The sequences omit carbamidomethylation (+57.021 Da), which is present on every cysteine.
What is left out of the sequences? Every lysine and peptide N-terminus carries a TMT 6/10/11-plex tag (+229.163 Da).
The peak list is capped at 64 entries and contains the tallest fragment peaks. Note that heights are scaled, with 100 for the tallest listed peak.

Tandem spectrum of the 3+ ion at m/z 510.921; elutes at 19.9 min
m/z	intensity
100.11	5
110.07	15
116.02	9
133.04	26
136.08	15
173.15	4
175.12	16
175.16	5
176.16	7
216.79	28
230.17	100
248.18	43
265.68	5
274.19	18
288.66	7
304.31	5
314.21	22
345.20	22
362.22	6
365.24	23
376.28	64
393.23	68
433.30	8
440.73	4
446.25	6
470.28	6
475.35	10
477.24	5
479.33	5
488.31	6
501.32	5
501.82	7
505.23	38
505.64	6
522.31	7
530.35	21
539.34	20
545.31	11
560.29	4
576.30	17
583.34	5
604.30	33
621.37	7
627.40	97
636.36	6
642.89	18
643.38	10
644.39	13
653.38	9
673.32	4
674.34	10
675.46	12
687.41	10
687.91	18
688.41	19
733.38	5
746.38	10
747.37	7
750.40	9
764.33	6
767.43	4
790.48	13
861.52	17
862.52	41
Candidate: DCVCNNYK
Est. probability: 0.99
Other candidates: -
Mods: only the fixed ones
Calculated monoisotopic mass: 1529.7372 Da
Explained intensity: 35%
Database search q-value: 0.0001
Protein match: Epithelial cell adhesion molecule (Epcam, O55159)
Residues: 26-33
Taxon: Rattus norvegicus
Order not shown by the fragments: none
Fragment assignments:
- y1, 376.28
- y2, 539.34
- y3, 653.38
- y4, 767.43
- b1, 345.20
- b2, 505.23
- b3, 604.30
- b4, 764.33
- y2-17, 522.31
- y3-17, 636.36
- y4-17, 750.40
- a2, 477.24
- a3, 576.30
- C(cam) immonium, 133.04
- Y immonium, 136.08
- cleaved tag, 230.17

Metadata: Species of origin: Rattus norvegicus. Digest: trypsin. The mass spectrometer used was Q Exactive HF, with HCD as the fragmentation method.